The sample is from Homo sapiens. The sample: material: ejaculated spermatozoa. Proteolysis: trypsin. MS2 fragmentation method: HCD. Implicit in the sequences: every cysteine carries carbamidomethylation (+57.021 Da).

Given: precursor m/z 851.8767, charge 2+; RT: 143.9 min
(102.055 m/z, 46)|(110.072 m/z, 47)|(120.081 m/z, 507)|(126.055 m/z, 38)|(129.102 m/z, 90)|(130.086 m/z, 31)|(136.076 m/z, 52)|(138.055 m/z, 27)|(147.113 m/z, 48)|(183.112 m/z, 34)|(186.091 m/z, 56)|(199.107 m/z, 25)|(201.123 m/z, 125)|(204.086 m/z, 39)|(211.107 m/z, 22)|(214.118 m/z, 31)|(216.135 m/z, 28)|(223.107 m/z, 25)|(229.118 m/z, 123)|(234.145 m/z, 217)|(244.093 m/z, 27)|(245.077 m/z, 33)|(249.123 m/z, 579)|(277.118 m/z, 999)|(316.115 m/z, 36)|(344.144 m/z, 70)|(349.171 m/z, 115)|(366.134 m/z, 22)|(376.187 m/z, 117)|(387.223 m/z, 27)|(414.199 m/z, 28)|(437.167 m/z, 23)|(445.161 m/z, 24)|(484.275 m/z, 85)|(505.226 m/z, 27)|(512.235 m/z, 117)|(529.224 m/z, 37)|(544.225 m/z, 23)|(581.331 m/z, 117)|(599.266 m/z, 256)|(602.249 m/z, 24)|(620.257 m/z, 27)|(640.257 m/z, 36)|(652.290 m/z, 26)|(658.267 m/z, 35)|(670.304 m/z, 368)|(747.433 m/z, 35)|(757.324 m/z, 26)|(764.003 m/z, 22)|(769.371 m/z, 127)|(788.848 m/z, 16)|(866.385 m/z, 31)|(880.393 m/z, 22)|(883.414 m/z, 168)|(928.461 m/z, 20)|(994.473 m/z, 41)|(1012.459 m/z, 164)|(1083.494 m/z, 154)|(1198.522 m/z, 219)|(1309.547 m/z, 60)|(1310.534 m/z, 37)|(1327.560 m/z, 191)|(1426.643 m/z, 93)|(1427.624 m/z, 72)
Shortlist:
1) FEVEDAENVASYDSK [very strong]
Mods: none | Molecular formula: C73H107N17O30 | Monoisotopic mass: 1701.7370 Da | Precursor error: +1.1 ppm | Matched intensity: 85% | Measured neutral mass: 1701.739 Da
Ions assigned:
(102.055 m/z, 46) [imm E]|(110.072 m/z, 47) [unknown]|(120.081 m/z, 507) [imm F]|(126.055 m/z, 38) [unknown]|(129.102 m/z, 90) [y1-H2O]|(130.086 m/z, 31) [y1-NH3]|(136.076 m/z, 52) [imm Y]|(138.055 m/z, 27) [unknown]|(147.113 m/z, 48) [y1]|(183.112 m/z, 34) [unknown]|(186.091 m/z, 56) [unknown]|(199.107 m/z, 25) [unknown]|(201.123 m/z, 125) [internal-EV-CO]|(204.086 m/z, 39) [unknown]|(211.107 m/z, 22) [internal-EV-H2O]|(214.118 m/z, 31) [internal-NV]|(216.135 m/z, 28) [y2-H2O]|(223.107 m/z, 25) [unknown]|(229.118 m/z, 123) [internal-EV]|(234.145 m/z, 217) [y2]|(244.093 m/z, 27) [internal-EN]|(245.077 m/z, 33) [internal-ED]|(249.123 m/z, 579) [a2]|(277.118 m/z, 999) [b2]|(316.115 m/z, 36) [internal-EDA]|(344.144 m/z, 70) [internal-VED]|(349.171 m/z, 115) [y3]|(366.134 m/z, 22) [unknown]|(376.187 m/z, 117) [b3]|(387.223 m/z, 27) [unknown]|(414.199 m/z, 28) [internal-AENV]|(437.167 m/z, 23) [internal-ASYD]|(445.161 m/z, 24) [unknown]|(484.275 m/z, 85) [unknown]|(505.226 m/z, 27) [b4]|(512.235 m/z, 117) [y4]|(529.224 m/z, 37) [unknown]|(544.225 m/z, 23) [unknown]|(581.331 m/z, 117) [unknown]|(599.266 m/z, 256) [y5]|(602.249 m/z, 24) [b5-H2O]|(620.257 m/z, 27) [b5]|(640.257 m/z, 36) [unknown]|(652.290 m/z, 26) [y6-H2O]|(658.267 m/z, 35) [unknown]|(670.304 m/z, 368) [y6]|(747.433 m/z, 35) [unknown]|(757.324 m/z, 26) [unknown]|(764.003 m/z, 22) [unknown]|(769.371 m/z, 127) [y7]|(788.848 m/z, 16) [unknown]|(866.385 m/z, 31) [y8-NH3]|(880.393 m/z, 22) [unknown]|(883.414 m/z, 168) [y8]|(928.461 m/z, 20) [unknown]|(994.473 m/z, 41) [unknown]|(1012.459 m/z, 164) [y9]|(1083.494 m/z, 154) [y10]|(1198.522 m/z, 219) [y11]|(1309.547 m/z, 60) [y12-H2O]|(1310.534 m/z, 37) [y12-NH3]|(1327.560 m/z, 191) [y12]|(1426.643 m/z, 93) [y13]|(1427.624 m/z, 72) [unknown]